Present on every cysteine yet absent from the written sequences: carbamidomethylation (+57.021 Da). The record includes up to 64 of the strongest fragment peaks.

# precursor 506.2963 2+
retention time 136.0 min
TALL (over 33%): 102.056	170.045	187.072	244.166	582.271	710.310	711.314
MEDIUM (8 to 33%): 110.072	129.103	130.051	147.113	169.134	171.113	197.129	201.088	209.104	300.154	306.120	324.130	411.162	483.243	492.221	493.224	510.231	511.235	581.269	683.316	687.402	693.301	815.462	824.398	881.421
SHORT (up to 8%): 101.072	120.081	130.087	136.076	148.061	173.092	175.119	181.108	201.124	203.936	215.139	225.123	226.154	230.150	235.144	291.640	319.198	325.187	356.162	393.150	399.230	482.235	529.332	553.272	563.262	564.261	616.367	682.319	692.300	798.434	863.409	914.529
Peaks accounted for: {"147.11": "y1 +K", "319.20": "y3 +TA", "529.33": "y5 +PI", "616.37": "y6 +S", "687.40": "y7 +A", "815.46": "y8 +Q", "914.53": "y9 +V", "197.13": "b2 +PV", "325.19": "b3 +Q", "129.10": "y1-H2O", "130.09": "y1-NH3", "201.12": "y2-NH3", "798.43": "y8-NH3", "399.23": "y8-H2O++", "169.13": "a2", "101.07": "imm Q"}
Peptide candidates:
1. PVQASPITAK [strong, 90%]
PTMs: none; Molecular formula: C45H78N12O14; Precursor mass error: +2.0 ppm; Source protein: Titin (TTN, Q8WZ42); Residues: 14795-14804; Peptide ends: one end was not made by the enzyme; Order not shown by the fragments: P6-I7, T8-A9

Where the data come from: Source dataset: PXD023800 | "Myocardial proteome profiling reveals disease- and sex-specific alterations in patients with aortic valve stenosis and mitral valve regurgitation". Taxon: Homo sapiens. Sample conditions: run type: pooled QC; method: Q Exactive HF-X, label-free data-dependent acquisition, unfractionated. The digest was prepared with trypsin. The experiment used HCD for fragmentation.